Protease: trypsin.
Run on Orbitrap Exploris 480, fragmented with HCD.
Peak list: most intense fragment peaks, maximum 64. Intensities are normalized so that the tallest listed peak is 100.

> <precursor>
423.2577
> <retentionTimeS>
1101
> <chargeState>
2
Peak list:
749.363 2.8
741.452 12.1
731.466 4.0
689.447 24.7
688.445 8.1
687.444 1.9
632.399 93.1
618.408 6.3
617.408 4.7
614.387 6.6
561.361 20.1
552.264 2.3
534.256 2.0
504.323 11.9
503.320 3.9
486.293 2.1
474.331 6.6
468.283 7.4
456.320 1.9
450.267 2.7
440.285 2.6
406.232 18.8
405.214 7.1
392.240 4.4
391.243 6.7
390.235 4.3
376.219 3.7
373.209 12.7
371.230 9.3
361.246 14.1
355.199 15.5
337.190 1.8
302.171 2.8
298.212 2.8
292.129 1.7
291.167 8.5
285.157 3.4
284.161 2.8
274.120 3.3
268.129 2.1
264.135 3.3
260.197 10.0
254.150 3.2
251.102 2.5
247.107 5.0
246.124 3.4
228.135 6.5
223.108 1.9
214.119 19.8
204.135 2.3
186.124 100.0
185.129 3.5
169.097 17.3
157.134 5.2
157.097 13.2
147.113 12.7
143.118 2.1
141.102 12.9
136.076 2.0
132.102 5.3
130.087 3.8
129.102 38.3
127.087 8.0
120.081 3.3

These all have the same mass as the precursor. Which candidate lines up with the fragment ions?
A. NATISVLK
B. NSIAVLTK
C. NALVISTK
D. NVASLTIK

It's D: NVASLTIK. Looking at matched b and y ions, we get 3 for A, 3 for B, 2 for C and 9 for D.

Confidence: 99%
Assignments: 129.102: y1-H2O, 130.087: y1-NH3, 147.113: y1, 186.124: a2, 214.119: b2, 260.197: y2, 268.129: b3-NH3, 284.161: internal-SLT-H2O, 285.157: b3, 302.171: internal-SLT, 361.246: y3, 371.230: internal-VASL, 373.209: internal-ASLT, 456.320: y4-H2O, 474.331: y4, 561.361: y5, 614.387: y6-H2O, 632.399: y6, 731.466: y7
Probably co-isolated: GVAIIVSGK, 2+, precursor 422.27. Ions: 157.097: b2, 204.135: y2, 228.135: b3, 291.167: y3, 390.235: y4, 503.320: y5, 687.444: y7